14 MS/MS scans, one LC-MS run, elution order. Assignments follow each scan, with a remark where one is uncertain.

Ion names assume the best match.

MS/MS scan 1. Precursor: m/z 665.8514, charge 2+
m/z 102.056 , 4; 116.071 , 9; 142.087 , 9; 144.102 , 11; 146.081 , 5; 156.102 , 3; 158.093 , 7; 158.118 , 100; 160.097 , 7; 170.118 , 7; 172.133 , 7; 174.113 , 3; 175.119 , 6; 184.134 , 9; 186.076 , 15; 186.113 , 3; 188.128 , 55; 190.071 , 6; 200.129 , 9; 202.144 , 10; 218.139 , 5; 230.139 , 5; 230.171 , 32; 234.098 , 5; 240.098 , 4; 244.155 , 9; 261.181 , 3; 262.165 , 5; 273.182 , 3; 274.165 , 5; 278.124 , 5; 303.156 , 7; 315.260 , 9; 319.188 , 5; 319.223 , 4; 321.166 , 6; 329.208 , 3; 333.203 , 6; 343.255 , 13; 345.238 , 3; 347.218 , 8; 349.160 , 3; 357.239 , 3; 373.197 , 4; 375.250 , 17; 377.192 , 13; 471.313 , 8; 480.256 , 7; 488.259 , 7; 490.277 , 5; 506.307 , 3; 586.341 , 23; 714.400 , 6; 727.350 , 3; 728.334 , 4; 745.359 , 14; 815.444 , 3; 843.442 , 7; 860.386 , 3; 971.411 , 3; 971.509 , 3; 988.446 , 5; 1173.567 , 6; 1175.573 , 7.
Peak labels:
y1: 175.119
y4: 488.259
y6: 745.359
y7: 860.386
y8: 988.446
b1: 343.255
b2: 471.313
b3: 586.341
b4: 714.400
b5: 843.442
b6: 971.509
y1-17: 158.093
y6-18: 727.350
y6-17: 728.334
y8-17: 971.411
a1: 315.260
a5: 815.444
Imm-E: 102.056
tag ion: 230.171
Best match: [TMT6plex]-IQN[Deamidated]QEQQGR (confidence 99%)

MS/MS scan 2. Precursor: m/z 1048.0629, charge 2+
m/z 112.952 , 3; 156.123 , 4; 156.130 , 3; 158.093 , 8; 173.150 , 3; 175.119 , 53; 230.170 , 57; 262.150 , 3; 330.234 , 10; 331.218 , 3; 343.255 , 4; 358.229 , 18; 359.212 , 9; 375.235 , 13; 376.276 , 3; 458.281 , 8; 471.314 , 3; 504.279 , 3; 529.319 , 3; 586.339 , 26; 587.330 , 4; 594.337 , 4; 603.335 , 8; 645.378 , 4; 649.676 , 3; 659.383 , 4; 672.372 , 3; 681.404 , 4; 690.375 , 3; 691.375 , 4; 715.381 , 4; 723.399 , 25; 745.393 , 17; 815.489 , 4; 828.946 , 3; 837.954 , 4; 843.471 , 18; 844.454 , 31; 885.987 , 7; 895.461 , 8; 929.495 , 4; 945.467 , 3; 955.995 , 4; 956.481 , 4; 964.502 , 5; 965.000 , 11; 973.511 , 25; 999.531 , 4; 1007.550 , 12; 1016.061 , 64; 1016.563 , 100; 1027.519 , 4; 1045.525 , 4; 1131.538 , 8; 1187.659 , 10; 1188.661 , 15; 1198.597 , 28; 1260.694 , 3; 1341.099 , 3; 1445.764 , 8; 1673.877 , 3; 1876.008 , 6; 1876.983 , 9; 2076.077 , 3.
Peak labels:
y1: 175.119
y2: 262.150
y3: 375.235
y4: 504.279
y6: 690.375
b1: 358.229
b2: 471.314
b3: 586.339
b4: 715.381
b6: 1187.659
y1-17: 158.093
y6-18: 672.372
y8-64: 844.454
a1: 330.234
precursor-64(2+): 1016.061
tag ion: 230.170
precursor-64(2+)+i: 1016.563
Best match: [TMT6plex]-QLDEK[TMT6plex]DAM[Oxidation]VSQ[Deamidated]LSR (confidence 98%)

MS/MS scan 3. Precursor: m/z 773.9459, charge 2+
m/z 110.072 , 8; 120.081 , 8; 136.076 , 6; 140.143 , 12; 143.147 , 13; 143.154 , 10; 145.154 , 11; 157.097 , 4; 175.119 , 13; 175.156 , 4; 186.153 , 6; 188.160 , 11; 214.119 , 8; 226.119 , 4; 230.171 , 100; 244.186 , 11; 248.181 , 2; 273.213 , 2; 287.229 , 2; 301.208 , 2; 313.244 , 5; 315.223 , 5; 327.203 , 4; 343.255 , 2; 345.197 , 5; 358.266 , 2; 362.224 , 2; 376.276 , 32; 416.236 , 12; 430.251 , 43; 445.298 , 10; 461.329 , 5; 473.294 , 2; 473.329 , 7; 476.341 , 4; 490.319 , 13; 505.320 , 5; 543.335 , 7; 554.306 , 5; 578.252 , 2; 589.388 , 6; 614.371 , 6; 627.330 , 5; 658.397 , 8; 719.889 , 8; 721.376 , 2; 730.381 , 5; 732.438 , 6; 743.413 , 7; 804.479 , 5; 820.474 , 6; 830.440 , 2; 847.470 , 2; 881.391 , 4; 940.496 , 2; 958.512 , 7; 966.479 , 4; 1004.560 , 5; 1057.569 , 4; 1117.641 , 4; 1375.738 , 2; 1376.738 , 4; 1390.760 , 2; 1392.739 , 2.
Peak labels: no ion series assigned
Best match: unidentified

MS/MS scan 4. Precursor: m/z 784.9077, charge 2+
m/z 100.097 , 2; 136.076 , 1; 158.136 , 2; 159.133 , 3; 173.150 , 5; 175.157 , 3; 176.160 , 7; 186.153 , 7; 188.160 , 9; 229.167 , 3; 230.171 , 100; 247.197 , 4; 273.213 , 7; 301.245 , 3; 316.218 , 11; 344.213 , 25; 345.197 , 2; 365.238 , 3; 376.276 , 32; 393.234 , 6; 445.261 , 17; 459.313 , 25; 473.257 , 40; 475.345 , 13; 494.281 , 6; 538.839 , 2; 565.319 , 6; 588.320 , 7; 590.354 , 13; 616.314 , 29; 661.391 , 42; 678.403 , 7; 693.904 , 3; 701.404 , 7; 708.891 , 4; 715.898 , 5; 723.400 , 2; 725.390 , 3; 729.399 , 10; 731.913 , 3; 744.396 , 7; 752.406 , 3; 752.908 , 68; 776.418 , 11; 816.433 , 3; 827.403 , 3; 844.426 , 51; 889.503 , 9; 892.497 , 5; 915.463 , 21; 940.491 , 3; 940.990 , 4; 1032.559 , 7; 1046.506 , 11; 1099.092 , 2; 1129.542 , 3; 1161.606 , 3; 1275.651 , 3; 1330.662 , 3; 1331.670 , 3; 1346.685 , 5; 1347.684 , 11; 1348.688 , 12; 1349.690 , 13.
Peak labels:
y1: 376.276
y4: 725.390
b1: 344.213
b2: 473.257
b3: 616.314
b4: 729.399
b5: 844.426
b6: 915.463
b7: 1046.506
y2-64: 459.313
y3-64: 590.354
y4-64: 661.391
y5-64: 776.418
y6-64: 889.503
y7-64: 1032.559
y8-64: 1161.606
b5-17: 827.403
b8-64: 1129.542
a1: 316.218
a2: 445.261
a3: 588.320
a4: 701.404
a5: 816.433
precursor-64(2+): 752.908
tag ion: 230.171
Best match: [TMT6plex]-NEE[Methyl]LDAMM[Oxidation]K[TMT6plex] (confidence 85%)

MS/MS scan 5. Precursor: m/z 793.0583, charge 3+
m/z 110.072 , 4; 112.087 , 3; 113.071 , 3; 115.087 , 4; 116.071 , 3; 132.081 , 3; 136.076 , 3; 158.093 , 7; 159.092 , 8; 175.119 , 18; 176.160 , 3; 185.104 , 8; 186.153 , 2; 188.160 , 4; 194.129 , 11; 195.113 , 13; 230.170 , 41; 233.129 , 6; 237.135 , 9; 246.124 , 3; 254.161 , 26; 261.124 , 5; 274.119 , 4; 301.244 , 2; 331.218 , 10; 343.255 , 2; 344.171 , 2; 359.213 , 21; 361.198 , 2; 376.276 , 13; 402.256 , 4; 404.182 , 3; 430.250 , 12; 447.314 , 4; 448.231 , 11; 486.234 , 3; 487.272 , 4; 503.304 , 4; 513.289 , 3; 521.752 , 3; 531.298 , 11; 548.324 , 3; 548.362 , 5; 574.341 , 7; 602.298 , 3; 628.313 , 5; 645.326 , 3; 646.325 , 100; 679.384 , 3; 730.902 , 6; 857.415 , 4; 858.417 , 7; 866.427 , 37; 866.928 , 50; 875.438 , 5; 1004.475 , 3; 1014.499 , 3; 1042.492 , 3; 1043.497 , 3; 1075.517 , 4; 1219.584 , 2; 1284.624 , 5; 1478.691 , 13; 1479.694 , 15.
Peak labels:
y1: 175.119
y2: 361.198
y3: 448.231
y7: 875.438
y8: 1004.475
y9: 1075.517
y12: 1478.691
y14(2+): 866.427
b1: 359.213
b2: 430.250
b3: 531.298
b4: 646.325
y1-17: 158.093
y2-17: 344.171
y7-17: 858.417
b3-18: 513.289
b4-18: 628.313
a1: 331.218
a2: 402.256
a3: 503.304
internal PY-28: 233.129
internal SW-28: 246.124
internal PR: 254.161
internal PY: 261.124
internal SW: 274.119
internal PYE[Methyl]: 404.182
Imm-R-17: 112.087
Imm-Y: 136.076
Imm-W: 159.092
tag ion: 230.170
y14(2+)+i: 866.928
y12+i: 1479.694
Best match: [TMT6plex]-EATDPRPYE[Methyl]AENAIESWR (confidence 85%)

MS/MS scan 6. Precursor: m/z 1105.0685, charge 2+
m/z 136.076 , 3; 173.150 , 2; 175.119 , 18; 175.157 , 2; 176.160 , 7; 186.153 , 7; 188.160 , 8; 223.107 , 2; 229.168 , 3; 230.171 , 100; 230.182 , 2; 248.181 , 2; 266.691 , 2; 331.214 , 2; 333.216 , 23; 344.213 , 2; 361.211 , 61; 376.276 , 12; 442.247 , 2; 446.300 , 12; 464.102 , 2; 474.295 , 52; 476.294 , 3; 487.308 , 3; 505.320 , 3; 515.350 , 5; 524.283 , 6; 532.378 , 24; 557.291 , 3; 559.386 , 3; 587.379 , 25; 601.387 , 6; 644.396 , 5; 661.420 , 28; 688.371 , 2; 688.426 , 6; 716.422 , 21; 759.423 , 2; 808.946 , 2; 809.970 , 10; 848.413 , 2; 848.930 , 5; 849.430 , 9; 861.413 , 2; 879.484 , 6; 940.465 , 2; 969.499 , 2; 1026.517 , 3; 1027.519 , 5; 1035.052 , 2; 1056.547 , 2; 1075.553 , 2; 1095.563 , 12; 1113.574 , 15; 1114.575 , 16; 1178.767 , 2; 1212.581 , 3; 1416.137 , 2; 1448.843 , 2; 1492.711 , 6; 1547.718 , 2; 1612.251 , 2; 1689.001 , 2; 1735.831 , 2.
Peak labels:
y1: 175.119
y2: 532.378
y3: 661.420
y7: 1113.574
y7(2+): 557.291
y10: 1492.711
b1: 361.211
b2: 474.295
b3: 587.379
b4: 716.422
b5: 879.484
b7: 1095.563
b11: 1547.718
y2-17: 515.350
y3-17: 644.396
y4-17: 759.423
a1: 333.216
a2: 446.300
a3: 559.386
a4: 688.426
internal EK[TMT6plex]: 487.308
Imm-Y: 136.076
tag ion: 230.171
y7+i: 1114.575
Best match: [TMT6plex]-MLLEYTDSSYDEK[TMT6plex]R as its M+1 isotope (confidence 99%)

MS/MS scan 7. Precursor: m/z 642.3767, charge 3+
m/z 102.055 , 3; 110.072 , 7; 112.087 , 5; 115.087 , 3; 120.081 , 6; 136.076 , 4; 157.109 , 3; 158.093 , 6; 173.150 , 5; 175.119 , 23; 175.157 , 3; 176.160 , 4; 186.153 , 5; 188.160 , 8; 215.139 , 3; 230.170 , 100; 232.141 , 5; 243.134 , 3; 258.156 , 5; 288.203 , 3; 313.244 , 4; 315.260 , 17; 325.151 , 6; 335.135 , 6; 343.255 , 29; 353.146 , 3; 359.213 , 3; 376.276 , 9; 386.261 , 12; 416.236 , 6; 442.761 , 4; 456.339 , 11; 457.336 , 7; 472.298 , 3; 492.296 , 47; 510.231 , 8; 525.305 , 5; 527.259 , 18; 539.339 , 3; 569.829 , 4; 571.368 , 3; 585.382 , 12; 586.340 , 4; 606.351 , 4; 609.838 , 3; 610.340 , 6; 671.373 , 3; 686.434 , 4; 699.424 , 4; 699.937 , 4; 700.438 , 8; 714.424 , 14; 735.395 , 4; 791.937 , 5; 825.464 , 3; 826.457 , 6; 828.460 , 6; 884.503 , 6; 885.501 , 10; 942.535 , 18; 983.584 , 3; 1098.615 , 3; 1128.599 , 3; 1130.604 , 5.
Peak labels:
y1: 175.119
y5: 527.259
y6(2+): 442.761
y7: 983.584
y7(2+): 492.296
y8: 1098.615
y9(2+): 606.351
y11(2+): 735.395
y12(2+): 791.937
b1: 343.255
b2: 456.339
b3: 585.382
b4: 714.424
b6: 942.535
b8(2+): 699.937
y1-18: 157.109
y1-17: 158.093
y2-18: 258.156
y5-17: 510.231
a1: 315.260
a4: 686.434
internal IE-28: 215.139
internal IE: 243.134
internal PD[Dehydrated]GT: 353.146
internal VK[TMT6plex]: 457.336
Imm-E: 102.055
Imm-R-17: 112.087
tag ion: 230.170
Best match: [TMT6plex]-IIEELDVK[TMT6plex]PD[Dehydrated]GTR (confidence 75%); [TMT6plex]-IIEELDVK[TMT6plex]PDGT[Dehydrated]R (confidence 10%)
Same sequence; the site is what is uncertain.

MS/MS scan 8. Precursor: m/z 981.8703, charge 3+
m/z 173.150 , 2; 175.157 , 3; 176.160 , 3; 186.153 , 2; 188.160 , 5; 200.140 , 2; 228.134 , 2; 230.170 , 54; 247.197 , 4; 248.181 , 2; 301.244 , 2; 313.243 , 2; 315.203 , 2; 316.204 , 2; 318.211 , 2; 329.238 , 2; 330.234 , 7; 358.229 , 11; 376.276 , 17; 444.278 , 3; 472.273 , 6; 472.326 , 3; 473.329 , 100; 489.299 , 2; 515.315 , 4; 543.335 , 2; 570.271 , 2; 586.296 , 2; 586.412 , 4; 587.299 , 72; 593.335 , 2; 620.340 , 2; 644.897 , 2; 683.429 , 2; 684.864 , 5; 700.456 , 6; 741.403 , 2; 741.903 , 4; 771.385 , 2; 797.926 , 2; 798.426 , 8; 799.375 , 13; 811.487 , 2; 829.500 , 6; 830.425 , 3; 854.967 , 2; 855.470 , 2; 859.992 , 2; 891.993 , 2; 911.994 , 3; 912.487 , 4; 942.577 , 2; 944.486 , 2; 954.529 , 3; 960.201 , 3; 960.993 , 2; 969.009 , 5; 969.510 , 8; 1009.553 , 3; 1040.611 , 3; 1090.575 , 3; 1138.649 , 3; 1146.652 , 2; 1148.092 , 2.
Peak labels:
y1: 376.276
y2: 473.329
y3: 586.412
y4: 700.456
y5: 829.500
y6: 942.577
b1: 358.229
b2: 472.273
b3: 587.299
b5: 799.375
b10(2+): 830.425
y4-17: 683.429
y5-18: 811.487
b3-17: 570.271
a1: 330.234
a2: 444.278
a5: 771.385
precursor-64(3+): 960.201
internal LN-28: 200.140
internal LN: 228.134
tag ion: 230.170
Best match: [TMT6plex]-QNDPDM[Oxidation]K[TMT6plex]ELNLNNIENIPK[TMT6plex] as its M+1 isotope (confidence 95%)

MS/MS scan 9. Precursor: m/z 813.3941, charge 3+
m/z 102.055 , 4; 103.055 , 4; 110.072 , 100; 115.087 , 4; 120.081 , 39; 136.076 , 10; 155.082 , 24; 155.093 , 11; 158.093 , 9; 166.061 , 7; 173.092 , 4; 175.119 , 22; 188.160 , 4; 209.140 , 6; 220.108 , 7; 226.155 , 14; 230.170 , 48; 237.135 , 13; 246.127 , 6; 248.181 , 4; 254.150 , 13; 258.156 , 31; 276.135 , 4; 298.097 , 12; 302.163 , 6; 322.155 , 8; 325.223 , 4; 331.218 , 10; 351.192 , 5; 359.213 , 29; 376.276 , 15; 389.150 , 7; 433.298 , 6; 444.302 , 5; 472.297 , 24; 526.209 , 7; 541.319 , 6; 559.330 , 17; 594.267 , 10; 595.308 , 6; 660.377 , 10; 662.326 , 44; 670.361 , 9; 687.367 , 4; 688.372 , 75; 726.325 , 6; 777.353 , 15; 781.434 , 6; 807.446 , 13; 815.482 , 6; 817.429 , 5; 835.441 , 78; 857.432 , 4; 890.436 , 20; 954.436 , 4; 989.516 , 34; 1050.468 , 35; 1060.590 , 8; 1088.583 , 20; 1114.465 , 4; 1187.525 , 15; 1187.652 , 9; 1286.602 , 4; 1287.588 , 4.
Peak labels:
y1: 175.119
y2: 322.155
y5: 726.325
y7: 954.436
y8: 1114.465
b1: 359.213
b2: 472.297
b3: 559.330
b4: 688.372
b5: 835.441
b7: 989.516
b8: 1088.583
b9: 1187.652
y1-17: 158.093
y2-64: 258.156
y5-64: 662.326
y6-64: 777.353
y7-64: 890.436
y8-64: 1050.468
y9-64: 1187.525
y10-64: 1286.602
b3-18: 541.319
b4-18: 670.361
b5-18: 817.429
a1: 331.218
a2: 444.302
a4: 660.377
a5: 807.446
a8: 1060.590
internal PG: 155.082
internal VH-28: 209.140
internal VH: 237.135
internal PGV: 254.150
internal FQ: 276.135
internal HC[Carbamidomethyl]: 298.097
internal C[Carbamidomethyl]LD: 389.150
internal HC[Carbamidomethyl]LD: 526.209
Imm-E: 102.055
Imm-H: 110.072
Imm-F: 120.081
tag ion: 230.170
Best match: [TMT6plex]-EISEFPGVVHC[Carbamidomethyl]LDFQQ[Deamidated]M[Oxidation]R (confidence 60%); [TMT6plex]-EISEFPGVVHC[Carbamidomethyl]LDFQ[Deamidated]QM[Oxidation]R (confidence 35%)
Same sequence; the site is what is uncertain.

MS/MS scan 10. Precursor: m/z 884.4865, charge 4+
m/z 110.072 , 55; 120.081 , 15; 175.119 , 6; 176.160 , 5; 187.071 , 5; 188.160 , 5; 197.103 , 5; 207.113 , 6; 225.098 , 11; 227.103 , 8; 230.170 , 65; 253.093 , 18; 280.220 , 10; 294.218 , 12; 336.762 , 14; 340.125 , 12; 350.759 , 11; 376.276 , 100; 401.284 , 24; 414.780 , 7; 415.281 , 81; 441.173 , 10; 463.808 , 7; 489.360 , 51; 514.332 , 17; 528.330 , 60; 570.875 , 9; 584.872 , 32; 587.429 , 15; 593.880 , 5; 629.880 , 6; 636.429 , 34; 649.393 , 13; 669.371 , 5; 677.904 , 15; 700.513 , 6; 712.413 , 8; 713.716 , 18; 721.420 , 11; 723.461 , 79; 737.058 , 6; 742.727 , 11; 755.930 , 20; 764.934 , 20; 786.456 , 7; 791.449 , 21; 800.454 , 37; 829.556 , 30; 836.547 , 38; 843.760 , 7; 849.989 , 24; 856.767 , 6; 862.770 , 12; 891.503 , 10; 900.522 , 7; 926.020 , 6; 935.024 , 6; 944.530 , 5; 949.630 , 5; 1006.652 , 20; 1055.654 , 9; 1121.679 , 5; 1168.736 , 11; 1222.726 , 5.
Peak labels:
y1: 376.276
y2: 489.360
y3: 636.429
y4: 723.461
y5: 836.547
y6: 949.630
y7: 1006.652
y8: 1121.679
y9: 1222.726
b1: 587.429
b1(2+): 294.218
b2: 700.513
b2(2+): 350.759
b3: 829.556
b3(2+): 415.281
b4(2+): 463.808
b5: 1055.654
b5(2+): 528.330
b6: 1168.736
b6(2+): 584.872
b7(2+): 649.393
b8(2+): 677.904
b9(2+): 721.420
b10(2+): 764.934
b11(2+): 800.454
b12(2+): 849.989
b16(3+): 713.716
b17(3+): 742.727
b20(3+): 843.760
b21(3+): 862.770
b9-18(2+): 712.413
b10-18(2+): 755.930
b11-18(2+): 791.449
b13-18(2+): 891.503
b14-18(2+): 935.024
internal EG: 187.071
internal SH-28: 197.103
internal SH: 225.098
internal EP: 227.103
internal HD: 253.093
internal SHD: 340.125
internal TSHD: 441.173
Imm-H: 110.072
Imm-F: 120.081
tag ion: 230.170
Best match: [TMT6plex]-K[TMT6plex]IEPELEGSSAVTSHDSSTN[Deamidated]GLISFIK[TMT6plex] (confidence 99%)

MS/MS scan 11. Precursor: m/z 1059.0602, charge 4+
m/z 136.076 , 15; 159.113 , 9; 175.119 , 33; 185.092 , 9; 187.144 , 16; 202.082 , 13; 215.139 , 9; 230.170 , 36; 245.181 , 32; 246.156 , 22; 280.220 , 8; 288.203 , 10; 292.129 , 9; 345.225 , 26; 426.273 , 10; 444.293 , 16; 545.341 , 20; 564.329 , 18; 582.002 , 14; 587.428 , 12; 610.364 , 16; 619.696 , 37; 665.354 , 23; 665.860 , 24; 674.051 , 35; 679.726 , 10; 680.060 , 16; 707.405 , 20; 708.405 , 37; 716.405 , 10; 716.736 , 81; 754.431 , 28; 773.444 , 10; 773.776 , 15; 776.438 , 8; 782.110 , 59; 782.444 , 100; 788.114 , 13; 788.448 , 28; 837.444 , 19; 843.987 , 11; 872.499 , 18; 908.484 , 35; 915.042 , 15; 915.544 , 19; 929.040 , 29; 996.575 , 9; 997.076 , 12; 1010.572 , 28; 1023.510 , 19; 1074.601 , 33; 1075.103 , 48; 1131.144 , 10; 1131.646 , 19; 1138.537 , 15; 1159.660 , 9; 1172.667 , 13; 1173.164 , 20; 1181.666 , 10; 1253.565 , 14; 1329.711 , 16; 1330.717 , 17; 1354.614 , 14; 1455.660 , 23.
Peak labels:
y1: 175.119
y2: 246.156
y3: 345.225
y4: 444.293
y5: 545.341
y6: 708.405
y7: 837.444
y8: 908.484
y9: 1023.510
y10: 1138.537
y11: 1253.565
y12: 1354.614
y13: 1455.660
b1: 587.428
b3(2+): 426.273
b5(2+): 564.329
b7: 1329.711
b7(2+): 665.354
b8(2+): 843.987
b9(2+): 872.499
b9(3+): 582.002
b10(2+): 929.040
b10(3+): 619.696
b11(2+): 1010.572
b11(3+): 674.051
b12(2+): 1074.601
b12(3+): 716.736
b13(2+): 1131.144
b13(3+): 754.431
b14(2+): 1181.666
b14(3+): 788.114
b14-18(2+): 1172.667
b14-17(2+): 1173.164
internal LT-28: 187.144
internal NS: 202.082
internal LT: 215.139
internal YQ: 292.129
Imm-Y: 136.076
tag ion: 230.170
b7(2+)+i: 665.860
b14(3+)+i: 788.448
b12(2+)+i: 1075.103
b13(2+)+i: 1131.646
b7+i: 1330.717
Best match: [TMT6plex]-K[TMT6plex]YTFESDK[TMT6plex]GLYQLTINSVTTDDDAEYTVVAR as its M+3 isotope (confidence 95%)

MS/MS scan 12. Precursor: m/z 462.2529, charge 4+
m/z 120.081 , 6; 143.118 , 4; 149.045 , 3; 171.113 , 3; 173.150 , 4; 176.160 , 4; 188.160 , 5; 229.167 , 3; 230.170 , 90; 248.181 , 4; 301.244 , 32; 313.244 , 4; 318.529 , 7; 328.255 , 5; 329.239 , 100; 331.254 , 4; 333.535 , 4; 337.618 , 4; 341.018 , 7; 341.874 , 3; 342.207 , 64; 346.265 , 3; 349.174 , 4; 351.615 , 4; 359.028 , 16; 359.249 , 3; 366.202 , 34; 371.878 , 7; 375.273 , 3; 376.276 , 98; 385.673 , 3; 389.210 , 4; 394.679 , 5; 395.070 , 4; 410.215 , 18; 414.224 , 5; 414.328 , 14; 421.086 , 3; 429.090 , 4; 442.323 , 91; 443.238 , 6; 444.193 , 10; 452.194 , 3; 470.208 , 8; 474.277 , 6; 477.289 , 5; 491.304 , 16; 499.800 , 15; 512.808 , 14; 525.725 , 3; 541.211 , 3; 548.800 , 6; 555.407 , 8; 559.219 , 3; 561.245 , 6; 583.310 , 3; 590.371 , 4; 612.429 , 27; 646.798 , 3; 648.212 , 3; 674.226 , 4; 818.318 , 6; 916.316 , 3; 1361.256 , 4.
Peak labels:
y1: 376.276
y2: 491.304
y3: 590.371
y5(2+): 452.194
y6(2+): 525.725
y7(2+): 561.245
b1: 329.239
b2: 442.323
b3: 555.407
b4: 612.429
y1-17: 359.249
y2-17: 474.277
a1: 301.244
a2: 414.328
internal IG-28: 143.118
internal IG: 171.113
Imm-F: 120.081
tag ion: 230.170
Best match: [TMT6plex]-VIIGLAFDC[Carbamidomethyl]VDK[TMT6plex] with a calcium ion in place of two protons (+37.947 Da) (unlocalised) (confidence 90%)

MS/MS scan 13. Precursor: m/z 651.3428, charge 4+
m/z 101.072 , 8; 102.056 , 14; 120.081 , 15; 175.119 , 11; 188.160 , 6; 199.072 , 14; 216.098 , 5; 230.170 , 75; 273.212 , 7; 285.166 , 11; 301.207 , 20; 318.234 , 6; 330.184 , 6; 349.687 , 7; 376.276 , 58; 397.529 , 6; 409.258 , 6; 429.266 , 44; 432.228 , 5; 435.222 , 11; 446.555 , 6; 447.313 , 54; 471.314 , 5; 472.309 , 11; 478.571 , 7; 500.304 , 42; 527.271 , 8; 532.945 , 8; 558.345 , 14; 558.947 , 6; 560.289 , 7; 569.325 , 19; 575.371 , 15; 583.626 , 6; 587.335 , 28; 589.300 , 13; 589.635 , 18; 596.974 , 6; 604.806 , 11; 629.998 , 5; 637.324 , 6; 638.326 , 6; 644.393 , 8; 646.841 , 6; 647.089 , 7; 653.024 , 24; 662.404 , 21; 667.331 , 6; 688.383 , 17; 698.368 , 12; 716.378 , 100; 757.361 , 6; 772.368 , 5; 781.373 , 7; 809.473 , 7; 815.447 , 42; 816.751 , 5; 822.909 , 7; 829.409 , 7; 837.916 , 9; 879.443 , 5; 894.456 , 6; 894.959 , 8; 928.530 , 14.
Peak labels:
y1: 376.276
y2: 447.313
y3: 575.371
y4: 662.404
y5: 809.473
y11(2+): 781.373
y12(2+): 837.916
y13(2+): 894.456
b1: 301.207
b2: 429.266
b3: 500.304
b4: 587.335
b5: 716.378
b6: 815.447
b7: 928.530
y3-17: 558.345
y4-18: 644.393
y11-18(2+): 772.368
y12-17(2+): 829.409
b4-18: 569.325
b5-18: 698.368
a1: 273.212
a3: 472.309
a5: 688.383
precursor-18(4+): 646.841
precursor-17(4+): 647.089
internal QS: 216.098
Imm-Q: 101.072
Imm-E: 102.056
Imm-F: 120.081
tag ion: 230.170
y13(2+)+i: 894.959
Best match: [TMT6plex]-AQASEVLLEELQQSFSQAK[TMT6plex] with a calcium ion in place of two protons (+37.947 Da); the site is not settled (confidence 90%)

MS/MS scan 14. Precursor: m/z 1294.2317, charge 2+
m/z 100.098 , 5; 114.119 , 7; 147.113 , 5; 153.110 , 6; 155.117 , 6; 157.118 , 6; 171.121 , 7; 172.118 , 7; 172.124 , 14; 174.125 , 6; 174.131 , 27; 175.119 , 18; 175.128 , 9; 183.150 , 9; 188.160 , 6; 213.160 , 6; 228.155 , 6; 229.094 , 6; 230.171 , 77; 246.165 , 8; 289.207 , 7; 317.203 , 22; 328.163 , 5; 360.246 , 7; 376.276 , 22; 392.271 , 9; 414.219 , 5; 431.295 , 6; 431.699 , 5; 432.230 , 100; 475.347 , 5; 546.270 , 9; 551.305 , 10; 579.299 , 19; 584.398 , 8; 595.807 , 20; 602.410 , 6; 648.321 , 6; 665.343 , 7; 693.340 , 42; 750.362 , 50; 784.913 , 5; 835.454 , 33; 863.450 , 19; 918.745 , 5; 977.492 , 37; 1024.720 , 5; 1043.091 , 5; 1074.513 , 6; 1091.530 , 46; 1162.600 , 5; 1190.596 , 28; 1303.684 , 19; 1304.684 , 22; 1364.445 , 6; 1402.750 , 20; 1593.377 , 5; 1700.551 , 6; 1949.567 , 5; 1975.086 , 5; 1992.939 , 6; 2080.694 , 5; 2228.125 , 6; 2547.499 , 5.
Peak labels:
y1: 376.276
y3: 602.410
b1: 317.203
b2: 432.230
b3: 579.299
b4: 693.340
b5: 750.362
b6: 863.450
b7: 977.492
b8: 1091.530
b9: 1190.596
b10: 1303.684
b11: 1402.750
y3-18: 584.398
b2-18: 414.219
b8-17: 1074.513
a1: 289.207
a3: 551.305
a4: 665.343
a6: 835.454
a9: 1162.600
internal VL: 213.160
internal NN: 229.094
internal NNV: 328.163
tag ion: 230.171
b10+i: 1304.684
Best match: [TMT6plex]-SDFNGLNNVLVIELGGNP[Oxidation]LK[TMT6plex] (confidence 75%)

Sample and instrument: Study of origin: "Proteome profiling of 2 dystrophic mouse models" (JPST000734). The sample comes from Mus musculus. Recorded for this sample: strain: C57BL/6 background; material: tibialis anterior muscle; health: mixed: healthy and Duchenne muscular dystrophy models; time: 16 weeks of age; multiplexed genotypes: wild type, mdx, mdx52 (3 mice each); fraction: IEF fraction 36. The peptides come from proteins digested with trypsin. Fragmentation: HCD; instrument: Q Exactive.